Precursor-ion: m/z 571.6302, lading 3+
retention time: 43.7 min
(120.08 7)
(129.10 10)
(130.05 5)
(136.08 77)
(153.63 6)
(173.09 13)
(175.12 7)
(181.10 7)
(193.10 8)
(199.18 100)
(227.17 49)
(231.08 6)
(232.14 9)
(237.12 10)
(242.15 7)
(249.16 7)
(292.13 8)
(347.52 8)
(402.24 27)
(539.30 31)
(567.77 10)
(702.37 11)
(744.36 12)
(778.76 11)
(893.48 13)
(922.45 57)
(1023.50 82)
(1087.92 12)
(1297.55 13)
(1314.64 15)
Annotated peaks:
199.18	a2
1023.50	y9
136.08	imm Y
922.45	y8
227.17	b2
539.30	y5
402.24	y4
173.09	internal AT
702.37	y6
567.77	y10-NH3^2
232.14	y2
292.13	internal YQ
175.12	y1
Candidate peptides: {"LLATYQTGYYHGIGR": "99%"}
PTMs: none; Precursor mass error: +0.3 ppm; Observed mass: 1711.869 Da

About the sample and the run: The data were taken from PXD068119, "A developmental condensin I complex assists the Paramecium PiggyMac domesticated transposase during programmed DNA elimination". Sample organism: Paramecium tetraurelia. Digestion enzyme: trypsin. Instrument used: timsTOF Pro 2.